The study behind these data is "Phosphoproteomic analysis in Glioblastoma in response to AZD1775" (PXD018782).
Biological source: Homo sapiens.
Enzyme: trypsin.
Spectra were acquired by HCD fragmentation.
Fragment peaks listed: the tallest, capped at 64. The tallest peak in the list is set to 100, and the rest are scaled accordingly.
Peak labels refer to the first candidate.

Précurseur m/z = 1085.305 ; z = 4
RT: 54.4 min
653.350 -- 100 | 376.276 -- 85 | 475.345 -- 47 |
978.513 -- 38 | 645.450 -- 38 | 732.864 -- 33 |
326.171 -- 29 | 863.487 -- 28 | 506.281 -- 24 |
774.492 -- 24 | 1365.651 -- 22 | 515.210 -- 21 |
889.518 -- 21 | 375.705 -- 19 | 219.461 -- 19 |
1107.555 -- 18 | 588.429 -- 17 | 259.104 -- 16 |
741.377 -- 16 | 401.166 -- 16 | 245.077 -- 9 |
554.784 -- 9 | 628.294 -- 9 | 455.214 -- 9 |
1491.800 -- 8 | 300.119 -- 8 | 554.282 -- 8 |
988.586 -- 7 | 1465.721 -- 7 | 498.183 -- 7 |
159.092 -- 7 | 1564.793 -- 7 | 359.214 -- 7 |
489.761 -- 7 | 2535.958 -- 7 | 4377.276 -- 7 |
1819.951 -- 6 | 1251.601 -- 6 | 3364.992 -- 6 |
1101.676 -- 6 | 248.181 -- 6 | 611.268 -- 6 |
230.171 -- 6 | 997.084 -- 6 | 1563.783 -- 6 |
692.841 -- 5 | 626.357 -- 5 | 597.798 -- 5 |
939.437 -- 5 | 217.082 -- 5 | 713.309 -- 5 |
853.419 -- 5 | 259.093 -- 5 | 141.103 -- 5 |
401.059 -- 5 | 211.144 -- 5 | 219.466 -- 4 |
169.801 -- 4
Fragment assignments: 376.276 (y(1)), 475.345 (y(2)), 588.429 (y(3)), 645.450 (y(4)), 774.492 (y(5)), 889.518 (y(6)), 988.586 (y(7)), 1101.676 (y(8)), 359.214 (b(1)), 506.281 (b(2)), 653.350 (b(3)), 863.487 (b(5)), 978.513 (b(6)), 1107.555 (b(7)), 1251.601 (b(9)), 1365.651 (b(10)), 1563.783 (b(12)), 211.144 (internal PL), 217.082 (internal ES), 245.077 (internal DE), 259.093 (internal EE), 259.104 (internal SGN), 300.119 (internal PSD), 326.171 (internal PLD), 401.166 (internal PSDT), 455.214 (internal PLDE), 515.210 (internal PSDTN), 628.294 (internal PSDTNI), 159.092 (imm W), 230.171 (intact tag), 1564.793 (b(12) iso1)
Best match: [TMT6plex]-EFFPLDESGNVVPSDTNILDTWAAMEELVDEGLVK[TMT6plex]
Probability correct: 0.99
Bond coverage: 17 of 34 | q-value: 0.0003 | Protein match: Aldo-keto reductase family 1 member B1 (AKR1B1, P15121) | Residues: 121-155